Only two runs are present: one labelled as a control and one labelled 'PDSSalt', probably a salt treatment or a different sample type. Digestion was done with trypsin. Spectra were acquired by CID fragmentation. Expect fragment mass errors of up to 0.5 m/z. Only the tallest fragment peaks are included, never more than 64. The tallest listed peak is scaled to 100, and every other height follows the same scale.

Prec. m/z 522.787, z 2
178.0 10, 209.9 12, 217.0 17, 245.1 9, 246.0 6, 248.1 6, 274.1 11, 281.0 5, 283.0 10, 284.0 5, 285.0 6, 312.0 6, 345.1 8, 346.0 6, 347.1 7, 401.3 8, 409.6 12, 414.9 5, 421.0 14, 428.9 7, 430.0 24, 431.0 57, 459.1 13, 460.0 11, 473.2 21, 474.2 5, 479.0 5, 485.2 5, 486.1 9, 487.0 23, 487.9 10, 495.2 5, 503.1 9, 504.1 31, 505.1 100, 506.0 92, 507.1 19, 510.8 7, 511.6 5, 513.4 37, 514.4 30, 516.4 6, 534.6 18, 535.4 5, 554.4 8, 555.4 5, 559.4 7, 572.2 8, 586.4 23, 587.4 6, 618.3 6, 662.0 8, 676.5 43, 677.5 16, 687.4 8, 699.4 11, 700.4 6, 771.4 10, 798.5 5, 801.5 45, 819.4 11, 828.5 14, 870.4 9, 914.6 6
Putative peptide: SEEILQAVR
Reliability: secure, 99%
Formula: C44H77N13O16
Explained intensity: 21%
Bonds covered: 7 of 8
Residues the ladder does not order: S1-E2
Marked peaks:
274.1 → y2
345.1 → y3
473.2 → y4
586.4 → y5
699.4 → y6
828.5 → y7
217.0 → b2
346.0 → b3
459.1 → b4
572.2 → b5
771.4 → b7
870.4 → b8
513.4 → parent-18^2
474.2 → y4 M+1
587.4 → y5 M+1